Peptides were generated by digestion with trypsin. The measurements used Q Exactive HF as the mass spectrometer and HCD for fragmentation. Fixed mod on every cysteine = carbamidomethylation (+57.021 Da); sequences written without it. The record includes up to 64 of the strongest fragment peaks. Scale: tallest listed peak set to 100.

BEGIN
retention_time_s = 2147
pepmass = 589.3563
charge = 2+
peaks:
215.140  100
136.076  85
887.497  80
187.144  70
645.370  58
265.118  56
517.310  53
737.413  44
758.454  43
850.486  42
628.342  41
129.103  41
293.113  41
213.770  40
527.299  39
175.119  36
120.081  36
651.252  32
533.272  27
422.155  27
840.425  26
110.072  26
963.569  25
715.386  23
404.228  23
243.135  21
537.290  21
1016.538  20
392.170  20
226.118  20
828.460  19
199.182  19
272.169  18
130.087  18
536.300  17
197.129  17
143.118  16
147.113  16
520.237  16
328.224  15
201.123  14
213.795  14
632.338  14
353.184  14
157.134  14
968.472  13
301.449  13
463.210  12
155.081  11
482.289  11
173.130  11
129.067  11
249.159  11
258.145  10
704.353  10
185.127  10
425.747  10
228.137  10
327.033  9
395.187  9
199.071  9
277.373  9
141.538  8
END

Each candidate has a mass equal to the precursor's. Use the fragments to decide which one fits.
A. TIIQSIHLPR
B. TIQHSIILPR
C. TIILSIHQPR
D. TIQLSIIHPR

Choose C, TIILSIHQPR. Matched ions (b and y): 8 for A, 5 for B, 10 for C and 5 for D.

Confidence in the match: 0.99
Peaks accounted for: 175.119 [y(1)], 272.169 [y(2)], 537.290 [y(4)], 737.413 [y(6)], 850.486 [y(7)], 425.747 [y(7)++], 963.569 [y(8)], 482.289 [y(8)++], 215.140 [b(2)], 328.224 [b(3)], 197.129 [b(2)-H2O], 187.144 [a(2)], 110.072 [immonium H]
Likely interfering peptide: YEELQITAGR, charge 2, m/z 590.30; its peaks: 293.113 [b(2)], 404.228 [y(4)], 422.155 [b(3)], 517.310 [y(5)], 645.370 [y(6)], 758.454 [y(7)], 887.497 [y(8)], 1016.538 [y(9)]